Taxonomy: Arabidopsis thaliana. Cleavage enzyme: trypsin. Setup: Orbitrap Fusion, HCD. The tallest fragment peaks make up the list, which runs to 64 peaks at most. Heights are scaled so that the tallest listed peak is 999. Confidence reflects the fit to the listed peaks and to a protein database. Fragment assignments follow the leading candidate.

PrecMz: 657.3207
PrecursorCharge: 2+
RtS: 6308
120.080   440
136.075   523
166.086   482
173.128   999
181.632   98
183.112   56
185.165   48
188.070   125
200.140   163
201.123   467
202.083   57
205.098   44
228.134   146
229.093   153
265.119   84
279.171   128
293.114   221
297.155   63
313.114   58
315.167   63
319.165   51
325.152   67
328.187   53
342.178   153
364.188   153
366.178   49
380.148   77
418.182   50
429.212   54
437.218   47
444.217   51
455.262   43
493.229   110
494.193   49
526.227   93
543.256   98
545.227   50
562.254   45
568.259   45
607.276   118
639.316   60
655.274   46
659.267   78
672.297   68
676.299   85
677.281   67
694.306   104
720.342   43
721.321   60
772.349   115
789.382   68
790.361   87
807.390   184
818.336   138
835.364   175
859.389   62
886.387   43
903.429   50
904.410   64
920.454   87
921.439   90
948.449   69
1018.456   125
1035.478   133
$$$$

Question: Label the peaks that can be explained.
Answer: 166.086: y1+; 279.171: y2+; 201.123: b2+; 364.188: b3+; 493.229: b4+; 694.306: b6+; 807.390: b7+; 921.439: b8+; 1035.478: b9+; 183.112: b2-H2O+; 562.254: b5-H2O+; 676.299: b6-H2O+; 677.281: b6-NH3+; 789.382: b7-H2O+; 790.361: b7-NH3+; 903.429: b8-H2O+; 904.410: b8-NH3+; 1018.456: b9-NH3+; 173.128: a2+; 200.140: int NL-CO; 202.083: int SN; 228.134: int NL; 229.093: int NN; 265.119: int YE-CO; 293.114: int YE; 297.155: int SNL-H2O; 315.167: int SNL; 342.178: int NLN; 380.148: int YES; 429.212: int SNLN; 455.262: int LNNL; 494.193: int YESN; 120.080: immonium F; 136.075: immonium Y

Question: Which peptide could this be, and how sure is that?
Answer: SLYESNLNNLF (99%)

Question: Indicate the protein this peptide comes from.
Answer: Cysteine-rich repeat secretory protein 38 (CRRSP38, Q9LRJ9), residues 50 to 60; number of other genes with the same peptide: 1.

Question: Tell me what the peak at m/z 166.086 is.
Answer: The annotation at m/z 166.086 is y1+, which stands for the last residue (F), charge 1+.